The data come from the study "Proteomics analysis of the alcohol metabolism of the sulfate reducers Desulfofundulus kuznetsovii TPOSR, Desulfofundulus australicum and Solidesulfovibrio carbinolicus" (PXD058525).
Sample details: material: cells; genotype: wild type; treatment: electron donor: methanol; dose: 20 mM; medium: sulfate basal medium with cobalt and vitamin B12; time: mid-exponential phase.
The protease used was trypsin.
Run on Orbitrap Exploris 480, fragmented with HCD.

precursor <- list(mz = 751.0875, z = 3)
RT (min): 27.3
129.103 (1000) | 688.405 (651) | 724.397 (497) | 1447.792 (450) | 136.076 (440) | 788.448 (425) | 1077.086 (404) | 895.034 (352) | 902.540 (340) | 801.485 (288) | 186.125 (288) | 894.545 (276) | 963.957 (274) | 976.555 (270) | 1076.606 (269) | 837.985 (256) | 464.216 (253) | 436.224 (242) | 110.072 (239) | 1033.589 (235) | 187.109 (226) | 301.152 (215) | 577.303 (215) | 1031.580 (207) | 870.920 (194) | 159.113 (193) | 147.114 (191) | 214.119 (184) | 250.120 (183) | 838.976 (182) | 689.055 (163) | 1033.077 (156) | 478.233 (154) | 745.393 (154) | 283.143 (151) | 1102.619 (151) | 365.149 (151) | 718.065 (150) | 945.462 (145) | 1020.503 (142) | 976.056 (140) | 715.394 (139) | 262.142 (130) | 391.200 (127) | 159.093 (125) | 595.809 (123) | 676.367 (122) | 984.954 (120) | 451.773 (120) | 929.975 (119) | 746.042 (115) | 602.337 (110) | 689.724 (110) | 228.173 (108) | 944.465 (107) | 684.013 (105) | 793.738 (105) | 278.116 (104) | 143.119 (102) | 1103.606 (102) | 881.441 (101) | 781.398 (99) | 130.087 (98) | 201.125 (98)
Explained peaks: y1 +K = 147.114, y2 +D = 262.142, y6 = 688.405, y7 +L = 801.485, y8 +T = 902.540, y8²⁺ = 451.773, y9 +E = 1031.580, y10 +A = 1102.619, y11²⁺ +T = 602.337, y13 +PF = 1447.792, y13²⁺ = 724.397, y14²⁺ +K = 788.448, y15²⁺ +V = 837.985, y17²⁺ +YI = 976.056, y18²⁺ +N = 1033.077, y18³⁺ = 689.055, y19²⁺ +S = 1076.606, y19³⁺ = 718.065, b2 +VS = 187.109, b3 +N = 301.152, b4 +Y = 464.216, b5 +I = 577.303, b6 +V = 676.367, y1-H2O = 129.103, y1-NH3 = 130.087, y13-H2O²⁺ = 715.394, b3-H2O = 283.143, a2 = 159.113, a4 = 436.224, internal VK = 228.173, internal NY-CO = 250.120, internal NY = 278.116, internal SNY = 365.149, internal NYI = 391.200, internal SNYI = 478.233, imm. Y = 136.076, y17²⁺ 13C = 976.555
Peptide: VSNYIVKPFTAETLGQKIDK
Confidence in the match: secure
Modifications: none | Calculated mass: 2250.2260 Da | Error: +6.5 ppm | Matched intensity: 66% | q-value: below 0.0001 | From protein: Response regulator (C3Y92_11525, A0A4P6HM72) | Protein positions: 104-123